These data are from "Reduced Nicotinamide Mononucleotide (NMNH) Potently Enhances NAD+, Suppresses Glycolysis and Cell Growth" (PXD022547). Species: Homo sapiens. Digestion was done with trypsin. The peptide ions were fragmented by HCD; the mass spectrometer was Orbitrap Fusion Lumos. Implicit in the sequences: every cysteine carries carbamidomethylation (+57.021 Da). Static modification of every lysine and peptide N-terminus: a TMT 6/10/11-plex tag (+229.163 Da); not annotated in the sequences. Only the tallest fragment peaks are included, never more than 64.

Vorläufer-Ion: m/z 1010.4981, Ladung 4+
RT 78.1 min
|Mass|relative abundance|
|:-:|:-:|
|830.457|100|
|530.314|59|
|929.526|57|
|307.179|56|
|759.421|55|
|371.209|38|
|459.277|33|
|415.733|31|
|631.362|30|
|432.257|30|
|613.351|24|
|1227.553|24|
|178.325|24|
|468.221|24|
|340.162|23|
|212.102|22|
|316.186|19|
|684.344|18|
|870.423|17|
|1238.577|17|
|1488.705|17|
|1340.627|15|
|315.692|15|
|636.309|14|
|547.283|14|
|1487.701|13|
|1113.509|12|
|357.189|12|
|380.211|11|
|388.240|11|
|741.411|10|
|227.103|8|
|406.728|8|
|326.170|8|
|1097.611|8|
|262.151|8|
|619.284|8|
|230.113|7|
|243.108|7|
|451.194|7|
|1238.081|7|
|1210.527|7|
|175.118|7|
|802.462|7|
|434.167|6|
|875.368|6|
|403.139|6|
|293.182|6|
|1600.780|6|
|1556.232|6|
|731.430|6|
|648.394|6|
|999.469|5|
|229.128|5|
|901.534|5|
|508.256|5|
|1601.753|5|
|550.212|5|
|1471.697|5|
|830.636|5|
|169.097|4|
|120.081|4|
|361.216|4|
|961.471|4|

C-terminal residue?
Arginine [R].

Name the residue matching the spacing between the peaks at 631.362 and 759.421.
A gap of 128.059 fits glutamine (Q), residue mass 128.059.

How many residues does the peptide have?
34 residues long.

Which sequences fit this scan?
  SAAATQAVPAPNQQPEVFCNQIFINNEWHDAVSR (99%)

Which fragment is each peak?
830.46 = b7, 530.31 = b4, 929.53 = b8, 759.42 = b6, 459.28 = b3, 631.36 = b5, 432.26 = y4, 613.35 = b5-H2O, 1227.55 = y10, 468.22 = internal-PNQQ, 340.16 = internal-PNQ, 212.10 = internal-PN, 684.34 = y6, 870.42 = y7, 1238.58 = y20^2+ isotope, 1488.71 = y12 isotope, 1340.63 = y11, 636.31 = internal-PAPNQQ, 547.28 = y5, 1487.70 = y12, 1113.51 = y9, 388.24 = b2, 741.41 = b6-H2O, 227.10 = internal-PE, 326.17 = internal-PEV, 1097.61 = b10, 262.15 = y2, 230.11 = internal-TQ, 243.11 = internal-NQ, 1238.08 = y20^2+, 1210.53 = y10-NH3, 175.12 = y1, 802.46 = a7, 403.14 = internal-CNQ, 1600.78 = y13, 731.43 = a6, 999.47 = y8, 901.53 = a8, 550.21 = internal-FCNQ, 1471.70 = y24^2+, 169.10 = internal-PA, 120.08 = F immonium, 361.22 = y3